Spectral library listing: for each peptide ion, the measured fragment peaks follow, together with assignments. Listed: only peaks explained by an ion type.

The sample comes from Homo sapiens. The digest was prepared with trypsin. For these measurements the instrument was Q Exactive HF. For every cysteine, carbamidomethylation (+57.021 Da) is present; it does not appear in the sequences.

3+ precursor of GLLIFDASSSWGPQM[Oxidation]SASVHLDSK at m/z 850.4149
199.180; 19 internal LL-CO
227.175; 8 internal LL
234.144; 25 y2
263.102; 5 internal FD
284.196; 100 b3
334.138; 6 internal FDA
349.171; 15 y3
369.283; 9 a4
376.186; 5 internal IFD
397.283; 8 b4
462.254; 16 y4
599.312; 32 y5
658.322; 8 y12++
686.827; 11 y13++
698.382; 7 y6
779.863; 10 y14++
785.415; 16 y7
823.382; 5 y15++
856.456; 8 y8
910.416; 7 y17++
943.483; 21 y9
945.935; 8 y18++
1003.450; 13 y19++
1044.983; 8 y20-CH4SO++
1076.985; 23 y20++
1090.517; 10 y10
1133.528; 8 y21++
1251.628; 10 y12-CH4SO
1308.659; 16 y13-CH4SO
1315.629; 24 y12
1354.627; 5 y13-H2O
1372.649; 42 y13
1558.730; 8 y14
Confidence: near certain, 99%